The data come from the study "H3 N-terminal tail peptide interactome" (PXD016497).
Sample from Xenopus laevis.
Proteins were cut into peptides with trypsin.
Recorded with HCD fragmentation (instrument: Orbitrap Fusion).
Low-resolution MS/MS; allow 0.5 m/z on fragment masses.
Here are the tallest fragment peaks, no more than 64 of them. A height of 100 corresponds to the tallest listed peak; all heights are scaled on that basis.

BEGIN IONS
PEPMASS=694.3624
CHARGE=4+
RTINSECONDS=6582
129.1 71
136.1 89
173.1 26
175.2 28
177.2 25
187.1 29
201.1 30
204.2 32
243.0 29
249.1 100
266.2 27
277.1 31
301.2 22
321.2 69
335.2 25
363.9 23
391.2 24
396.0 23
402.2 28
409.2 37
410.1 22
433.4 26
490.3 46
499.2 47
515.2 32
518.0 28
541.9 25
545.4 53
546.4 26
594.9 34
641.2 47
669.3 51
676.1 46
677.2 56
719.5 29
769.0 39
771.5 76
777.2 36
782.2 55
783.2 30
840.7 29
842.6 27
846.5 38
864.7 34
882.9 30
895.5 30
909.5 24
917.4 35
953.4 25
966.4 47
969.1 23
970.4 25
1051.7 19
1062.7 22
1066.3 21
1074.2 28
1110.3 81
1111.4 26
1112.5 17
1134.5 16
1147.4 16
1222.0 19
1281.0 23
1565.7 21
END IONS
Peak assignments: imm(Y) at 136.1 | b9 at 1110.3 | a1 or y1-H2O at 129.1 | y6 or b6 at 782.2 | b5 at 669.3 | y8 at 966.4 | b8²⁺ or b13³⁺ at 499.2 | y12²⁺ at 676.1 | b15-H2O²⁺ at 846.5 | b3 at 409.2 | y7 at 895.5 | b19³⁺ at 719.5 | y4 at 518.0 | a2 or y2-H2O at 266.2 | b9 isotope at 1111.4 | b5²⁺ at 335.2 | y14 at 1565.7
Leading candidate: RHDPYIQSIVDVASQVALYTFSHK (0.99)
Modified residues: none
Monoisotopic mass: 2773.4188 Da
Precursor error: +0.6 ppm
Cleavages seen: 9 of 23
Stretches of unproven order: R1-D3, P4-Y5, I6-I9, D11-V12, A13-V16, L18-Y19, F21-K24